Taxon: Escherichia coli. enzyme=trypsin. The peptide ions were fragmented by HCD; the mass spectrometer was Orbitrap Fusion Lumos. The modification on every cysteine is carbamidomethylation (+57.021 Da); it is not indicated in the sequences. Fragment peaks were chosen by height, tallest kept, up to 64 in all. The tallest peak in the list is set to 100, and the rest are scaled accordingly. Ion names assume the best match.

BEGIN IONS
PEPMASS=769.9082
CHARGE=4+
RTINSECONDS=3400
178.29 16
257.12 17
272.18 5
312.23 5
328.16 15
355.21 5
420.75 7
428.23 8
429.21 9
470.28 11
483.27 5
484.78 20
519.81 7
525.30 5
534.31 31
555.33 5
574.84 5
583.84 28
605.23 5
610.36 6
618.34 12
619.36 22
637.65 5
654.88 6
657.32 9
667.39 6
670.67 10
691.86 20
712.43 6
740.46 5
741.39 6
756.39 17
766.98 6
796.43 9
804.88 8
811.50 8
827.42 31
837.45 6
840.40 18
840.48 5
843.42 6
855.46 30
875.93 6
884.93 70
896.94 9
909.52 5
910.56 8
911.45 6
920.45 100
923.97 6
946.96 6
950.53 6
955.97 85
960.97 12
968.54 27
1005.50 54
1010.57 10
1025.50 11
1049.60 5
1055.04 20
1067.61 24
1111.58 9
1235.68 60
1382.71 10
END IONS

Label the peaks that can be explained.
[(257.12, "b3"), (312.23, "internal-IVV"), (328.16, "b4"), (355.21, "y3"), (429.21, "b5"), (483.27, "y4"), (618.34, "y11++"), (637.65, "y18+++"), (657.32, "b7"), (667.39, "y6"), (670.67, "y19+++"), (691.86, "y12++"), (741.39, "y13++"), (756.39, "b8"), (796.43, "y7"), (827.42, "y15++"), (837.45, "b9-H2O"), (855.46, "b9"), (875.93, "y16-H2O++"), (884.93, "y16++"), (909.52, "y8"), (911.45, "y17-H2O++"), (920.45, "y17++"), (923.97, "y18-CH4SO++"), (946.96, "y18-H2O++"), (950.53, "b10-H2O"), (955.97, "y18++"), (968.54, "b10"), (1005.50, "y19++"), (1010.57, "y9"), (1049.60, "b11-H2O"), (1055.04, "y20++"), (1067.61, "b11"), (1111.58, "y21++"), (1235.68, "y11"), (1382.71, "y12")]

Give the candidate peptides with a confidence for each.
- GAQATDIVVLVVAADDGVM(ox)PQTIEAIQHAK [99%]

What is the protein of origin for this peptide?
Translation initiation factor IF-2 (infB, P0A706), residues 458 to 487.

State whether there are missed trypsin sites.
The peptide contains none.

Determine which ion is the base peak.
The peak at m/z 920.45 is y17++: the last 17 residues (ADDGVMPQTIEAIQHAK), charge 2+.